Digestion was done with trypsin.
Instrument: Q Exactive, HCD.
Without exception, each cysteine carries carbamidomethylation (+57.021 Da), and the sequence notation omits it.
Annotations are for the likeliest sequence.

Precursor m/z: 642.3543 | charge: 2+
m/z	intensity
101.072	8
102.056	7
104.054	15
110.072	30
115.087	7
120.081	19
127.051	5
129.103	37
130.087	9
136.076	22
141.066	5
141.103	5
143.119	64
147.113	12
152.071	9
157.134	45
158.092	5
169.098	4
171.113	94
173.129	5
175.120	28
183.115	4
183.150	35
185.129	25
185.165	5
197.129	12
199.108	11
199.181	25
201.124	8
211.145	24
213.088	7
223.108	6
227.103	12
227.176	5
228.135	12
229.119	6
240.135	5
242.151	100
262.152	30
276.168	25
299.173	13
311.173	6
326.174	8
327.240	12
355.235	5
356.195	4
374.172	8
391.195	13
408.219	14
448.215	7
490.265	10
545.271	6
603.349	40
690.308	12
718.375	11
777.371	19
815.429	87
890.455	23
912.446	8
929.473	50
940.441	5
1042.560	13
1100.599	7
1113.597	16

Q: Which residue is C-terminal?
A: Residue: arginine (R).

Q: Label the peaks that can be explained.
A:
175.120	y1+ +R
262.152	y2+ +S
391.195	y3+ +E
490.265	y4+ +V
603.349	y5+ +L
718.375	y6+ +D
815.429	y7+ +P
408.219	y7++
929.473	y8+ +N
1042.560	y9+ +I
1113.597	y10+ +A
171.113	b2+ +AV
242.151	b3+ +A
355.235	b4+ +I
158.092	y1-NH3+
374.172	y3-NH3+
912.446	y8-NH3+
143.119	a2+
327.240	a4+
157.134	int. AI-CO
185.129	int. AI
201.124	int. DL-CO
213.088	int. PD
228.135	int. IN
229.119	int. DL
299.173	int. AIN
326.174	int. PDL
102.056	immonium E

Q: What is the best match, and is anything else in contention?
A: AVAINPDLVESR
Assignment confidence: almost certain, 99%

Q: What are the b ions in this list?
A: b2, b3 and b4.

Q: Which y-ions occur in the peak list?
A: y1, y2, y3, y4, y5, y6, y7, y8, y9 and y10.